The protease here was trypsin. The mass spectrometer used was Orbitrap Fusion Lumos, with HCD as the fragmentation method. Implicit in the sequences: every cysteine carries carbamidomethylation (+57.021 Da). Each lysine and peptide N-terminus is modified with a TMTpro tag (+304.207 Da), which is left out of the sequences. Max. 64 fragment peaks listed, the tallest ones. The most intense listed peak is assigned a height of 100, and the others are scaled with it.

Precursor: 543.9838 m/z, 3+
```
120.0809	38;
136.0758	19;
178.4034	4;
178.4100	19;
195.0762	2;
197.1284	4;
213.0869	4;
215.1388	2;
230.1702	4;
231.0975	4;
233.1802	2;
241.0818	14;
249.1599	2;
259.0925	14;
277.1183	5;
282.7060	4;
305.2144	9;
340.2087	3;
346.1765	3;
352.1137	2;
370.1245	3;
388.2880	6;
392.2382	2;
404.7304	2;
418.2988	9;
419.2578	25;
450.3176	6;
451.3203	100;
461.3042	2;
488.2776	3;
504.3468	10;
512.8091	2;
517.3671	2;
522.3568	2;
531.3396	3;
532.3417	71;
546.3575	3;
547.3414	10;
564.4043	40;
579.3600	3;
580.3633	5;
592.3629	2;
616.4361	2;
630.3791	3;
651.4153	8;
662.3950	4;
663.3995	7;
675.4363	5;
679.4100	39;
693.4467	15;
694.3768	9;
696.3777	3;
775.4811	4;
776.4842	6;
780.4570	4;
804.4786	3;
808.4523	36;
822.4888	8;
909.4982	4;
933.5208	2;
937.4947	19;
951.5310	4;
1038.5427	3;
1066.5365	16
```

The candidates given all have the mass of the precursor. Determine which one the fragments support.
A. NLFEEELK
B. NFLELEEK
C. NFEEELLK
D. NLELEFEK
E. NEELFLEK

Option: A; peptide: NLFEEELK.

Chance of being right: 99%
Annotation: imm. F 120.0809, int. EE-CO 231.0975, int. EE-H2O 241.0818, int. EE 259.0925, int. FE 277.1183, y2 2+ 282.7060, tag ion 305.2144, b1 419.2578, y1 451.3203, a2 504.3468, b2 532.3417, y2 564.4043, a3 651.4153, y3-H2O 675.4363, b3 679.4100, y3 693.4467, a4 780.4570, y4-H2O 804.4786, b4 808.4523, y4 822.4888, a5 909.4982, y5-H2O 933.5208, b5 937.4947, y5 951.5310, a6 1038.5427, b6 1066.5365